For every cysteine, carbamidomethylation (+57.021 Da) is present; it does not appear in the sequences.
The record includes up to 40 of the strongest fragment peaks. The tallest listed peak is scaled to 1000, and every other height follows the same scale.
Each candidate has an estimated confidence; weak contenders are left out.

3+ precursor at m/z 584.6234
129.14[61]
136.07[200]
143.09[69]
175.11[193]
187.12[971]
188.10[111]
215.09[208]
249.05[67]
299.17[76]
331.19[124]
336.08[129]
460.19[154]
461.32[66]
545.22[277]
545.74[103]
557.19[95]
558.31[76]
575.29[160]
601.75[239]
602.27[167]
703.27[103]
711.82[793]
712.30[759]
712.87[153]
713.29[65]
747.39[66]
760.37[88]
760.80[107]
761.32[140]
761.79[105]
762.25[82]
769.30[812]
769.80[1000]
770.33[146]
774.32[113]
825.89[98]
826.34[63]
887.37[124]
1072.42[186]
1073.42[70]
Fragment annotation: 175.11 (y1 +R), 331.19 (y2 +R), 460.19 (y3 +E), 575.29 (y4 +D), 545.22 (y9^2+), 601.75 (y10^2+ +L), 712.30 (y12^2+ +GY), 769.80 (y13^2+ +D), 825.89 (y14^2+ +L), 215.09 (b2 +TL), 557.19 (y4-H2O), 774.32 (y6-NH3), 887.37 (y7-NH3), 760.37 (y13-H2O^2+), 187.12 (a2), 136.07 (imm Y)
Proposed peptide: TLDGYLGQLTDDERR
Reliability: 0.99
Modified residues: none
Elemental formula: C73H118N22O28
Theoretical neutral mass: 1750.8486 Da
Mass error: -0.1 ppm
Share of listed intensity explained: 56%
Bonds covered: 9 of 14
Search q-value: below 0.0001
Source protein: Methyltransferase type 11 (Tery_3884, Q10XV3)
Location: 178-192
Species: Trichodesmium erythraeum
Precursor neutral mass: 1750.848 Da

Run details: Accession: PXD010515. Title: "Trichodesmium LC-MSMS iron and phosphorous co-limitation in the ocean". The sample is from Trichodesmium erythraeum IMS101. Sample conditions: strain: IMS101. The protein sample was treated with trypsin for digestion. Tandem mass spectra were obtained on Orbitrap Fusion. Fragments were measured at unit resolution, so match them within 0.5 m/z.